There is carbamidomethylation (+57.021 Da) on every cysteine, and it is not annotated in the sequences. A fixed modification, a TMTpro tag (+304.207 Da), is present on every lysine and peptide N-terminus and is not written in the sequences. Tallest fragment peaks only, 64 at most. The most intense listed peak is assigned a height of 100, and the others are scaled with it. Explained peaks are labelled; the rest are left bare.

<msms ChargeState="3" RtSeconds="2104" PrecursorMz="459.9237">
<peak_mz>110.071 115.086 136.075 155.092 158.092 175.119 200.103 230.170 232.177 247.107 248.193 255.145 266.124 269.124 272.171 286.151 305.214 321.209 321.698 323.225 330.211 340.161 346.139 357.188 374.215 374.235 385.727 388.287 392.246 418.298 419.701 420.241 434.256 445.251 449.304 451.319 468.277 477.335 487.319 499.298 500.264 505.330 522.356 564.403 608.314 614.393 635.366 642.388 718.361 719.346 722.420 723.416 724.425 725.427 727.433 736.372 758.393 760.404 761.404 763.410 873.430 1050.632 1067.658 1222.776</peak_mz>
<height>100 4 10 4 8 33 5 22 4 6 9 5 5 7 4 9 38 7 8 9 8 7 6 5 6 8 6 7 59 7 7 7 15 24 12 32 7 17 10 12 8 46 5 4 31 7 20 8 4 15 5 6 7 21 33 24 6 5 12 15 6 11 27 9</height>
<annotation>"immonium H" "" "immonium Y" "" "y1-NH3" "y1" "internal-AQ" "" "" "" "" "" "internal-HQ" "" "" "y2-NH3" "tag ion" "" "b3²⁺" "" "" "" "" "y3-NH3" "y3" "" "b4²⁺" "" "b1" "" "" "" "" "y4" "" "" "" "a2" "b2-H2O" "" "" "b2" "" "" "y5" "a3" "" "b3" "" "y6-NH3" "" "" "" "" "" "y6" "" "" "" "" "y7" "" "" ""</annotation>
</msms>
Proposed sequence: SLHQYAAQR
Estimated confidence: 0.99
Mods: only the fixed ones | Chemical formula: C54[13C]7H97N17[15N]2O17 | Monoisotopic mass: 1376.7485 Da | Intensity explained: 54% | Protein: Dymeclin (Dym, Q8CHY3) | Location: 476-484 | Residues whose order the peaks leave open: A7-Q8

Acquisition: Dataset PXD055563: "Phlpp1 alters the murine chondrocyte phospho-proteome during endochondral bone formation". organism=Mus musculus. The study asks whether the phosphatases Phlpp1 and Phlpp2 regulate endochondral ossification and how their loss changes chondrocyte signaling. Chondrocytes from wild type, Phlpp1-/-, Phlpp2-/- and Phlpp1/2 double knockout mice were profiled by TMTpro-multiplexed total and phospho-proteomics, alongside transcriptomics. Proteins were cut into peptides with trypsin. The measurements were made on Orbitrap Fusion Lumos.